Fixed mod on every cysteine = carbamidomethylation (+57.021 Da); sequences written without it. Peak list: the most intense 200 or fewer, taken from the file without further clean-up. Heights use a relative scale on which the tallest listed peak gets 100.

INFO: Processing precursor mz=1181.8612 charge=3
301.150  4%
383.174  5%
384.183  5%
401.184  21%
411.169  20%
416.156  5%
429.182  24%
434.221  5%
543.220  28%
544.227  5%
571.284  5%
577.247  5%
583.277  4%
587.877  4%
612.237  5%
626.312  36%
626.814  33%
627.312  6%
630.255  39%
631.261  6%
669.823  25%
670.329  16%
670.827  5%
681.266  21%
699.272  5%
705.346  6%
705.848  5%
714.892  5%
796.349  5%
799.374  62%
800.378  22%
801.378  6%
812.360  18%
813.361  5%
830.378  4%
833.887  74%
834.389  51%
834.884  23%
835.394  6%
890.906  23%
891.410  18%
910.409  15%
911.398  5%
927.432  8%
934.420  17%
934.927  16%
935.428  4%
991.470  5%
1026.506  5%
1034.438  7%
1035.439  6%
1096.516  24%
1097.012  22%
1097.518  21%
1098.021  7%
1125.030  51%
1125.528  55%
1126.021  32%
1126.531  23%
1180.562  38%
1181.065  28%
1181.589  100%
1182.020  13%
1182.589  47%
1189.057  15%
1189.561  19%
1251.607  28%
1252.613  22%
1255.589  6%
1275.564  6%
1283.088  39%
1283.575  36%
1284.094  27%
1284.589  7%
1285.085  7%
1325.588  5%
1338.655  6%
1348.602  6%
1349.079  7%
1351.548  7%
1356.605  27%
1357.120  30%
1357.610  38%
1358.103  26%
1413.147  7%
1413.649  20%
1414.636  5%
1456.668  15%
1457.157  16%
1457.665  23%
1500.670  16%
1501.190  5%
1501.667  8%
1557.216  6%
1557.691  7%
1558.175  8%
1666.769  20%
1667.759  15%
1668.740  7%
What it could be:
#1 Q(deam)MSVNSSIMGMQGPNLSNPCASPQVQPMHSEAK: 85%
#2 QMSVNSSIMGMQGPNLSNPCASPQVQPMHSEAK selected as M+1: 5%
Modifications: deamidation on Q1
Chemical formula: C144H235N43O51S5
Calculated mass: 3542.5721 Da
Share of listed intensity explained: 57%
Bond coverage: 16 of 32
From protein: Cyclic AMP-responsive element-binding protein 5 (CREB5, Q02930)
Protein positions: 201-233
Protein's organism: Homo sapiens
Neutral mass: 3542.562 Da
Order not shown by the fragments: Q1-I8, G10-M11, P14-L16, P19-C20, P23-Q24, P27-M28, S30-K33
Ion assignments for the first candidate: 434.221 is y4 | 571.284 is y5 | 799.374 is y7 | 927.432 is y8 | 1026.506 is y9 | 1251.607 is y11 | 626.312 is y11^2 | 1338.655 is y12 | 669.823 is y12^2 | 705.346 is y13^2 | 1666.769 is y15 | 833.887 is y15^2 | 890.906 is y16^2 | 934.420 is y17^2 | 1096.516 is y20^2 | 1125.030 is y21^2 | 1189.057 is y22^2 | 1283.088 is y24^2 | 1348.602 is y25^2 | 910.409 is y8-NH3 | 429.182 is b4-H2O | 543.220 is b5-H2O | 630.255 is b6-H2O | 830.378 is b8-H2O | 301.150 is internal SVN | 544.227 is b5-H2O 13C | 626.814 is y11^2 13C | 627.312 is y11^2 13C2 | 631.261 is b6-H2O 13C | 670.329 is y12^2 13C | 670.827 is y12^2 13C2 | 705.848 is y13^2 13C | 800.378 is y7 13C | 801.378 is y7 13C2 | 834.389 is y15^2 13C | 834.884 is y15^2 13C2 | 891.410 is y16^2 13C | 934.927 is y17^2 13C | 935.428 is y17^2 13C2 | 1097.012 is y20^2 13C | 1097.518 is y20^2 13C2 | 1098.021 is y20^2 13C3 | 1125.528 is y21^2 13C | 1126.021 is y21^2 13C2 | 1126.531 is y21^2 13C3 | 1189.561 is y22^2 13C | 1252.613 is y11 13C | 1667.759 is y15 13C

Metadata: Sample: Homo sapiens. Protein cleavage by trypsin. Fragmentation was done with HCD.